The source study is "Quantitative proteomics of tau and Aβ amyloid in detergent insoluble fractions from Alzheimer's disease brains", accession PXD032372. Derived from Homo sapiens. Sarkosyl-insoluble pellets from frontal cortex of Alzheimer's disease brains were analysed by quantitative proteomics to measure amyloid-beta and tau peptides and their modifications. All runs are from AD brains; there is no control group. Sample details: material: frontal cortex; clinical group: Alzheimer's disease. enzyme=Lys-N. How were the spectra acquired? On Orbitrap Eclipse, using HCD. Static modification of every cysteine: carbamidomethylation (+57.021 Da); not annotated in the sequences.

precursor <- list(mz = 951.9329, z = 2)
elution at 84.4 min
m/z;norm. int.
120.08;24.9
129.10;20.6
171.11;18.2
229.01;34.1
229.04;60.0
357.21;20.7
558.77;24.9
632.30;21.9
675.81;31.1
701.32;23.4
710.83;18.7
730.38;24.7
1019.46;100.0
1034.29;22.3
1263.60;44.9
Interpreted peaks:
- 1019.46: b9
- 1263.60: b11
- 675.81: b12^2+
- 120.08: imm. F
- 558.77: b10^2+
- 730.38: b6
- 632.30: b11^2+
- 357.21: b3
- 710.83: b13-17^2+
ID: KLDPFESSDPFSSSSVSS
Conf.: 90%
Elemental formula: C82H123N19O33
Precursor error: -1.0 ppm
Protein match: Epidermal growth factor receptor substrate 15-like 1 (EPS15L1, Q9UBC2)
Species: Homo sapiens
Residues whose order the peaks leave open: K1-D3, P4-E6, S7-D9, S13-S18